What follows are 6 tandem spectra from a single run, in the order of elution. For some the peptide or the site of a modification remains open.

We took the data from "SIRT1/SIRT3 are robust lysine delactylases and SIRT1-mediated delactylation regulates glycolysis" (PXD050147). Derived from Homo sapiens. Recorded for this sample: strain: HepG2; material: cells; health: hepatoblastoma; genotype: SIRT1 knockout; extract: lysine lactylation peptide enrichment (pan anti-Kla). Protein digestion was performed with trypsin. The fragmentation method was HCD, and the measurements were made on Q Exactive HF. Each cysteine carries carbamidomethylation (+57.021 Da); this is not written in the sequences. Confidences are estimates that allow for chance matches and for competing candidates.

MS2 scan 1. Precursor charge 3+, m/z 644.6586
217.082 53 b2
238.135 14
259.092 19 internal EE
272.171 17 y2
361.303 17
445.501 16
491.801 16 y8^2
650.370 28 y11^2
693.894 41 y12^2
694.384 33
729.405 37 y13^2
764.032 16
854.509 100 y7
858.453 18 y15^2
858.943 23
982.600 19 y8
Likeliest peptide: SEEEASSTEKPTK[+72.0211]ALPR (prob. 30%) or something else (prob. 70%)

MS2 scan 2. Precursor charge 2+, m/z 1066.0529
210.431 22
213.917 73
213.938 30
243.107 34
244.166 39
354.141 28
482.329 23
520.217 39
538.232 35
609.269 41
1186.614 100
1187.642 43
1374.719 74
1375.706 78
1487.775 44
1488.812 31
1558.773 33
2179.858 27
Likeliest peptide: not identified

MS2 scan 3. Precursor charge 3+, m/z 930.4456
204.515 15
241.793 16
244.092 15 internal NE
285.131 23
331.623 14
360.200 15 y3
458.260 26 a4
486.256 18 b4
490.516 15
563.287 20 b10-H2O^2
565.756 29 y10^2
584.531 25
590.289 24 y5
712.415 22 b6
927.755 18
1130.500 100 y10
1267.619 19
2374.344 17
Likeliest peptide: K[+72.0211]EGVILTNESAASTGQPDNDVTEGQR picked at isotope +1 (prob. 20%) or K[+72.0211]EGVILTN[+0.9840]ESAASTGQPDNDVTEGQR (prob. 15%) or something else (prob. 65%)

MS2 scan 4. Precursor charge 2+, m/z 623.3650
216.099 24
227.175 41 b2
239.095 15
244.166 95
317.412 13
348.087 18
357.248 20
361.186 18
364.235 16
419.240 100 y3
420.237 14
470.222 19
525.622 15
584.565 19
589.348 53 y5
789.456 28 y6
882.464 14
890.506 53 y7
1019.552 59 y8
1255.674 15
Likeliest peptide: LLETK[+72.0211]GIPFR (prob. 90%)

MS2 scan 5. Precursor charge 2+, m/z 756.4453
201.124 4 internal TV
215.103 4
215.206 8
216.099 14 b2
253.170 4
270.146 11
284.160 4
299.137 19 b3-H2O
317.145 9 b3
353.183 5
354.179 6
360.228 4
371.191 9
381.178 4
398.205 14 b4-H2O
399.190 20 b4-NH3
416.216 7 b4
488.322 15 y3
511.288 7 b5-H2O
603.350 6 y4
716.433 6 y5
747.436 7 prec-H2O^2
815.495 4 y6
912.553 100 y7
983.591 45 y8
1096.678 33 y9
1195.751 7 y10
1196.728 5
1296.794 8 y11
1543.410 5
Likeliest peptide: QSTVLAPVIDLK[+72.0211]R (prob. 90%)

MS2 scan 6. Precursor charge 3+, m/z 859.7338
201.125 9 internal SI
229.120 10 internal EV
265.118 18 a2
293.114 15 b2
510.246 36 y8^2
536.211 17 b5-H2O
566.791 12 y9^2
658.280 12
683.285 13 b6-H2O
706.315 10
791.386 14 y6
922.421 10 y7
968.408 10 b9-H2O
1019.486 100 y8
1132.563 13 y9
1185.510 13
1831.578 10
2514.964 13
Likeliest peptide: EYFGGFGEVESIELPMDNK[+72.0211]TNK picked at isotope +1 (prob. 40%) or something else (prob. 60%)